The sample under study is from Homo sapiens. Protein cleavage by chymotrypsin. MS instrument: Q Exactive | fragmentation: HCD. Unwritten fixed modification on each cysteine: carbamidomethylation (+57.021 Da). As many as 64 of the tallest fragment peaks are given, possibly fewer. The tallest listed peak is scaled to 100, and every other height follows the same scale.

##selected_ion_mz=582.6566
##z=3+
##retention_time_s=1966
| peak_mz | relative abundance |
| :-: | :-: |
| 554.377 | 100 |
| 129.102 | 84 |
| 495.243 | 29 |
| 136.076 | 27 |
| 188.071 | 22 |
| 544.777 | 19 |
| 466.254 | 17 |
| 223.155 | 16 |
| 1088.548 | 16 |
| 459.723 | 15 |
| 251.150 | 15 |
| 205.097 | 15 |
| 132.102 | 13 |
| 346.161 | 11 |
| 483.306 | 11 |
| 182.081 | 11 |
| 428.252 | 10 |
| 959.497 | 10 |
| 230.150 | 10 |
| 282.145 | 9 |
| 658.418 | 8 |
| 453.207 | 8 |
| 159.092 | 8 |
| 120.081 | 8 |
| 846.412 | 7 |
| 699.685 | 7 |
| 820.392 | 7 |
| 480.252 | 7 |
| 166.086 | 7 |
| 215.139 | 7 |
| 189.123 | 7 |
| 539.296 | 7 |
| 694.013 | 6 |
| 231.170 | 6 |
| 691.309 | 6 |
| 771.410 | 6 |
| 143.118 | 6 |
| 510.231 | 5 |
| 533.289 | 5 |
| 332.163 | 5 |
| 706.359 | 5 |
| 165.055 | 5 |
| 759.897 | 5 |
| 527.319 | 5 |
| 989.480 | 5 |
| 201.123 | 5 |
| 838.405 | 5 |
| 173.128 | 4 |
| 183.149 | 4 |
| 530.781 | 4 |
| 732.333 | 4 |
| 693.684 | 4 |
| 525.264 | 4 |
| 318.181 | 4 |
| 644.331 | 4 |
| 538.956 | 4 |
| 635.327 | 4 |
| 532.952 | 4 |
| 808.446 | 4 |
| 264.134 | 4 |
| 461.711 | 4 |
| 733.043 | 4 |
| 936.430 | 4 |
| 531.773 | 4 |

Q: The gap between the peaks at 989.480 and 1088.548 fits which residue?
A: Measured gap 99.068 versus residue mass 99.068: a match to valine (V).

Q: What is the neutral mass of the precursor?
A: Taking the proton mass 1.00728 off the m/z and then multiplying by 3 gives 1744.948 Da.

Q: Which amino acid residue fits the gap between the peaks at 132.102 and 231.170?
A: That is a gap of 99.068, so it matches valine (V) (residue mass 99.068).

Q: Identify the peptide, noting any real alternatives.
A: HISDTHVQAVPTTKVL
Posterior probability: 0.99

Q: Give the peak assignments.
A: 132.102 y1 +L; 231.170 y2 +V; 658.418 y6; 251.150 b2 +HI; 453.207 b4 +SD; 691.309 b6 +TH; 346.161 b6++; 459.723 b8++ +VQ; 989.480 b9 +A; 495.243 b9++; 1088.548 b10 +V; 544.777 b10++; 223.155 a2; 428.252 int PTTK; 527.319 int PTTKV

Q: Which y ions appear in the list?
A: y1, y2 and y6.

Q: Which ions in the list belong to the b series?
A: b2, b4, b6, b8, b9 and b10.